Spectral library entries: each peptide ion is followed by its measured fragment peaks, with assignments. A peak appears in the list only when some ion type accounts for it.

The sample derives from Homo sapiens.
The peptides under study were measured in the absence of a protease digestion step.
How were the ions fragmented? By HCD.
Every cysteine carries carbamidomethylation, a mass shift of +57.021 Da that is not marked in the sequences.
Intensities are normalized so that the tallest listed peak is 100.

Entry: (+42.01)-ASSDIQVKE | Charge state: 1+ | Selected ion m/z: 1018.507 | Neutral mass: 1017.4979
228.135 | 5% "int. QV"
228.171 | 5% "int. VK"
276.155 | 12% "y2"
290.098 | 6% "int. SSD"
341.219 | 3% "int. IQV"
356.229 | 10% "int. QVK"
357.177 | 5% "int. DIQ"
375.224 | 17% "y3"
385.135 | 8% "b4-H2O"
403.146 | 53% "b4"
485.272 | 7% "y4-H2O"
486.256 | 7% "y4-NH3"
488.234 | 18% "a5"
503.283 | 30% "y4"
516.229 | 100% "b5"
616.365 | 25% "y5"
644.288 | 33% "b6"
725.348 | 3% "b7-H2O"
731.394 | 3% "y6"
743.357 | 49% "b7"
818.427 | 3% "y7"
853.446 | 3% "b8-H2O"
905.453 | 10% "y8"
1000.494 | 17% "prec-H2O"
1001.479 | 4% "prec-NH3"
Posterior probability: 99%